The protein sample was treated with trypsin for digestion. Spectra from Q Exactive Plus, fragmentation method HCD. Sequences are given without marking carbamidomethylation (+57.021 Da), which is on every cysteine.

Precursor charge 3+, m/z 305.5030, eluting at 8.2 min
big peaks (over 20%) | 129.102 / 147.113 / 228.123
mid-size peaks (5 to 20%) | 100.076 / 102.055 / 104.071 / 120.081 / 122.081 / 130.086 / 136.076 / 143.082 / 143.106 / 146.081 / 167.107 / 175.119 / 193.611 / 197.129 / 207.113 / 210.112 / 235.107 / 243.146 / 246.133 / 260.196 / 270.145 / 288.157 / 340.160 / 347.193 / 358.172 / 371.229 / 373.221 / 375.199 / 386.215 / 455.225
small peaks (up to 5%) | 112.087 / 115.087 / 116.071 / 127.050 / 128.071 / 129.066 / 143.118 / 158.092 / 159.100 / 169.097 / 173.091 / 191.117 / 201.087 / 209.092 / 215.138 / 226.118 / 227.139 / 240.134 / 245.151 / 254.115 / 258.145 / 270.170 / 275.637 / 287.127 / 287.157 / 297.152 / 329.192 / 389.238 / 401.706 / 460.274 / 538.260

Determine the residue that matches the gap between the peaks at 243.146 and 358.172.
Gap: 115.026 | Match: asparagine (N) with deamidation | Residue mass: 115.027

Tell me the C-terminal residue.
Lysine (K).

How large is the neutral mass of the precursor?
The value is 913.487 Da, the product of (m/z − 1.00728) and 3.

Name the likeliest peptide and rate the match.
NKN(deam)PAEIK 90% / N(deam)KNPAEIK 10%
The doubt is over which residue is modified.

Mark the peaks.
147.113 → y1
129.102 → y1-H2O
130.086 → y1-NH3
371.229 → y3-H2O
358.172 → b3
260.196 → y2
340.160 → b3-H2O
102.055 → E immonium
455.225 → b4
243.146 → b2
226.118 → b2-NH3
389.238 → y3
460.274 → y4

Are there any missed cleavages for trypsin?
Cleavage was missed after K2, for a total of 1.